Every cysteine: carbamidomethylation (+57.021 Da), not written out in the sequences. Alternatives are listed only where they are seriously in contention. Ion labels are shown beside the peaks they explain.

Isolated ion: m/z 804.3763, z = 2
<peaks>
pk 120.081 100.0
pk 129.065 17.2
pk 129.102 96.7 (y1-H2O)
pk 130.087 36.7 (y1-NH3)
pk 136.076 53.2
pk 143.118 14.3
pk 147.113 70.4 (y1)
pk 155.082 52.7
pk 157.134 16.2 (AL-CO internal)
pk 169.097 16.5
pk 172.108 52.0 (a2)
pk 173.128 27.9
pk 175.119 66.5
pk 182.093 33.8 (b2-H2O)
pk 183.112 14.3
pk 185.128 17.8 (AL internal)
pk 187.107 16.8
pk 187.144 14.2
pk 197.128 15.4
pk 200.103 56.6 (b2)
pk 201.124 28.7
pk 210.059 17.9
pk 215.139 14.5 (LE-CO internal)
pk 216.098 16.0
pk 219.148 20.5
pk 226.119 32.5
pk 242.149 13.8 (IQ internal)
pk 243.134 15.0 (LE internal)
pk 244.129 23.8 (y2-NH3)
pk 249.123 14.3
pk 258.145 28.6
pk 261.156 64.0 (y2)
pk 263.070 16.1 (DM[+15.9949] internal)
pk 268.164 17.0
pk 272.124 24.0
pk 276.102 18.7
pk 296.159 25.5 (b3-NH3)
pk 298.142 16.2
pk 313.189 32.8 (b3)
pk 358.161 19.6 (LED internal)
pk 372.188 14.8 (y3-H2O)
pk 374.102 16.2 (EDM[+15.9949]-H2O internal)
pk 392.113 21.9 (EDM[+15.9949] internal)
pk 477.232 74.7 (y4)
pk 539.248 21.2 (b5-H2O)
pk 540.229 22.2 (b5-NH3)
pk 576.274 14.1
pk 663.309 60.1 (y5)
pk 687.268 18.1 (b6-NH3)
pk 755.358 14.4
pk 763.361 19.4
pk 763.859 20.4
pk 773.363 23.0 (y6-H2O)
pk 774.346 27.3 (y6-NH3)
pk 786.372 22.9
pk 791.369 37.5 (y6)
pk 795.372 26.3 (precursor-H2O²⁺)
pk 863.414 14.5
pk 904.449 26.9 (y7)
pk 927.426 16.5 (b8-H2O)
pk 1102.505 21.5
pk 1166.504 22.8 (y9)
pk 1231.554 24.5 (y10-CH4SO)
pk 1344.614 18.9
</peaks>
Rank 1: QALEDM[+15.9949]IQWSENK 0.99
Mods: oxidation on M6; Molecular formula: C68H106N18O25S; Precursor mass error: +5.2 ppm; Matched intensity: 57%; Bond coverage: 9 of 12; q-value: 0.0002; Measured neutral mass: 1606.738 Da; Order not fixed by the main ion series: Q1-A2, D5-M6, S10-E11

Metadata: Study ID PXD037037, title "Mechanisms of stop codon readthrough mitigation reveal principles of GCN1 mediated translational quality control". The study's record names Caenorhabditis elegans and Homo sapiens. Enzyme used for proteolysis: trypsin. Instrument: Q Exactive HF (fragmentation by HCD).